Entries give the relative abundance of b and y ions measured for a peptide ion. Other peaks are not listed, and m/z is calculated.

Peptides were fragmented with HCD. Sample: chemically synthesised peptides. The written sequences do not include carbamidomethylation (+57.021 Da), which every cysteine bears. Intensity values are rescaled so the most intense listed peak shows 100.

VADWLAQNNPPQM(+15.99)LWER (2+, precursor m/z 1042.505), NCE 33
171.11[4.9] b2
175.12[28.0] y1
286.14[23.8] b3
304.16[11.5] y2
472.22[15.7] b4
490.24[18.1] y3
536.77[7.5] y8++
585.30[13.2] b5
603.32[11.3] y4
656.34[5.3] b6
898.44[5.1] b8
975.47[16.8] y7
1072.52[100.0] y8
1186.57[19.2] y9
1300.61[13.6] y10
1428.67[15.9] y11
1499.71[17.7] y12

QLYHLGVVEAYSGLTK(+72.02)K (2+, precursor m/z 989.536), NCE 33
147.11[29.3] y1
242.15[28.4] b2
347.23[61.9] y2
405.21[32.0] b3
448.28[40.0] y3
542.27[26.3] b4
561.36[19.3] y4
618.38[15.7] y5
655.36[18.0] b5
705.41[30.5] y6
787.43[15.1] y14++
868.48[18.9] y7
910.51[14.9] b8
939.51[22.4] y8
1068.56[30.7] y9
1167.63[44.7] y10
1323.72[100.0] y12
1436.80[41.1] y13

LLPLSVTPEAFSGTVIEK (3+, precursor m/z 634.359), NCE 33
147.11[100.0] y1
227.18[53.0] b2
276.16[25.3] y2
389.24[47.4] y3
646.38[43.9] y6
733.41[97.8] y7
880.48[44.1] y8
951.51[25.6] y9

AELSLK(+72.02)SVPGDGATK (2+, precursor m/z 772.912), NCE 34
147.11[17.0] y1
201.09[36.7] b2
248.16[4.9] y2
314.17[10.9] b3
376.22[14.8] y4
401.20[11.7] b4
516.27[4.2] y10++
548.27[5.3] y6
645.32[100.0] y7
744.39[7.9] y8
831.42[26.6] y9
1031.54[8.5] y10
1144.62[4.8] y11

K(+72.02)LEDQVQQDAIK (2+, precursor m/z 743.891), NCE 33
147.11[100.0] y1
260.20[32.1] y2
314.21[19.0] b2
331.23[35.9] y3
443.25[14.6] b3
446.26[47.7] y4
521.26[30.5] b8++
558.28[15.6] b4
574.32[6.5] y5
785.40[7.7] b6
1044.53[10.3] y9

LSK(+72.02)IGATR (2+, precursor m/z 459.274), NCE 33
175.12[51.4] y1
201.12[16.7] b2
276.17[4.0] y2
347.20[6.4] y3
359.22[5.0] y6++
401.24[13.0] b3
402.73[3.0] y7++
404.23[100.0] y4
517.31[90.1] y5
717.43[51.6] y6
804.46[74.7] y7

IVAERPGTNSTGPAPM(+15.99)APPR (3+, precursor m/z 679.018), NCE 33
175.12[36.8] y1
213.16[38.5] b2
284.20[4.9] b3
342.68[72.5] y6++
369.22[18.4] y3
378.20[3.3] y7++
426.72[10.8] y8++
440.26[17.0] y4
455.23[11.0] y9++
513.27[5.0] b10++
549.27[3.1] y11++
569.34[12.5] b5
684.35[65.2] y6
755.39[6.3] y7
852.44[34.5] y8
876.43[8.4] y17++
909.46[28.9] y9
911.95[100.0] y18++
938.51[12.0] b9
961.48[24.4] y19++
1010.51[6.5] y10
1025.54[8.8] b10
1126.59[13.4] b11
1183.61[30.5] b12
1351.70[8.6] b14

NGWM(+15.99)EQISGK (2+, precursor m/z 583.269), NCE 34
147.11[83.2] y1
172.07[20.5] b2
204.13[82.2] y2
291.17[100.0] y3
358.15[22.8] b3
404.25[38.0] y4
404.70[5.8] y7++
505.19[7.5] b4
532.31[16.3] y5
661.35[51.2] y6
808.39[64.3] y7
994.47[9.3] y8
1051.49[8.9] y9

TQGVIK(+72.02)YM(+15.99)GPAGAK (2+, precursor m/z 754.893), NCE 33
147.11[67.4] y1
218.15[20.4] y2
230.11[93.2] b2
275.17[19.2] y3
287.14[100.0] b3
386.20[31.5] b4
443.26[19.4] y5
499.29[9.9] b5
500.28[47.7] y6
582.29[13.2] b10++
647.32[27.0] y7
810.38[32.7] y8
1010.50[35.6] y9
1123.58[16.2] y10
1279.67[10.0] y12

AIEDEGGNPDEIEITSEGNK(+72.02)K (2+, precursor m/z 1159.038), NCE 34
185.13[39.3] b2
347.23[46.7] y2
429.20[14.1] b4
518.29[79.1] y4
558.24[13.5] b5
647.34[20.4] y5
672.28[22.1] b7
734.37[90.7] y6
786.33[28.8] b8
835.42[93.4] y7
948.50[53.4] y8
1077.54[60.4] y9
1123.52[24.8] y20++
1190.63[24.4] y10
1531.75[100.0] y13

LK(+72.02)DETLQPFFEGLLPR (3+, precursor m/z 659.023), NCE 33
175.12[27.3] y1
272.17[22.3] y2
314.21[23.3] b2
385.26[8.6] y3
429.23[10.8] b3
498.34[5.3] y4
499.26[2.5] b8++
538.30[9.3] y9++
555.36[43.4] y5
558.28[9.2] b4
659.32[20.6] b5
684.40[37.7] y6
772.41[7.8] b6
831.47[59.3] y7
900.47[10.4] b7
978.54[27.7] y8
1075.59[100.0] y9

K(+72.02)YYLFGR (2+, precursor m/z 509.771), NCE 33
175.12[13.1] y1
232.14[10.7] y2
364.19[13.7] b2
379.21[19.3] y3
492.29[30.5] y4
527.25[10.6] b3
655.36[100.0] y5
818.42[42.9] y6

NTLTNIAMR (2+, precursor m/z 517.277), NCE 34
175.12[15.4] y1
216.10[29.1] b2
306.16[6.8] y2
329.18[11.9] b3
377.20[22.3] y3
490.28[13.4] y4
604.32[34.0] y5
705.37[100.0] y6
818.46[67.2] y7
919.50[4.7] y8